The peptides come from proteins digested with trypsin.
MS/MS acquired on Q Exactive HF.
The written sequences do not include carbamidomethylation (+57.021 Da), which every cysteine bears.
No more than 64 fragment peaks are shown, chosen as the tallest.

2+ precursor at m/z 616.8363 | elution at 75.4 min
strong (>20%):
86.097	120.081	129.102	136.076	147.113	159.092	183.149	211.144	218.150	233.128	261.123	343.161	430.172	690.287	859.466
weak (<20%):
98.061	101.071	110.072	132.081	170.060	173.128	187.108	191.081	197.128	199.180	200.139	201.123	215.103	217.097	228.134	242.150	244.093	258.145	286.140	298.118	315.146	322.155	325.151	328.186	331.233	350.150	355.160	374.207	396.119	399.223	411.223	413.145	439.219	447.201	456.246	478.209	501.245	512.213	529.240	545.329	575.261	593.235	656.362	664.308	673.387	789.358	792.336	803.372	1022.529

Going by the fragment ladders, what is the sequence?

The 2+ precursor at m/z 616.8363 corresponds to a neutral mass of 1231.658 Da.

Reading the y ions from the C-terminus, with water plus a proton (19.018) as the start:
y1 147.113: +128.095 = K
y2 218.150: +71.037 = A
y3 331.233: +113.083 = L/I
y5 545.329: +214.096 = possibly D + V (order not shown)
y6 673.387: +128.058 = Q
y7 859.466: +186.079 = W
y8 1022.529: +163.063 = Y
The last y ion falls 210.14 short of MH+, which corresponds to possibly L/I + P (order not shown)

The b ladder begins at 1.007 (a proton) and is read from the N-terminus:
b2 211.144: +210.137 = possibly L/I + P (order not shown)
b3 374.207: +163.063 = Y
b? 803.372: +429.165 = a gap that this step does not resolve

Joining the ladders at b 803.372 and y 545.329: 115.03 = D
Joining the ladders at b 803.372 and y 331.233: 99.07 = V

That gives <210.137>YWQDVLAK; these steps do not settle the rest. Mass does not tell L from I, so L stands for either.

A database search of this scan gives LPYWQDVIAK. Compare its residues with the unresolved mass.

210.137: LP, 210.137 by calculation
Total: 1231.660 Da calculated, 1231.658 Da from the precursor.

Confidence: 99%
What each peak is:
| m/z | ion |
|---|---|
| 147.113 | y1 |
| 218.150 | y2 |
| 331.233 | y3 |
| 545.329 | y5 |
| 673.387 | y6 |
| 859.466 | y7 |
| 1022.529 | y8 |
| 211.144 | b2 |
| 374.207 | b3 |
| 803.372 | b6 |
| 129.102 | y1-H2O |
| 200.139 | y2-H2O |
| 201.123 | y2-NH3 |
| 656.362 | y6-NH3 |
| 183.149 | a2 |
| 187.108 | int DV-CO |
| 215.103 | int DV |
| 233.128 | int PY-CO |
| 244.093 | int QD |
| 261.123 | int PY |
| 315.146 | int WQ |
| 322.155 | int YW-CO |
| 328.186 | int DVI |
| 343.161 | int QDV |
| 350.150 | int YW |
| 399.223 | int DVIA |
| 430.172 | int WQD |
| 447.201 | int PYW |
| 456.246 | int QDVI |
| 478.209 | int YWQ |
| 529.240 | int WQDV |
| 575.261 | int PYWQ |
| 593.235 | int YWQD |
| 690.287 | int PYWQD |
| 789.358 | int PYWQDV |
| 86.097 | L/I immonium |
| 101.071 | Q immonium |
| 136.076 | Y immonium |
| 159.092 | W immonium |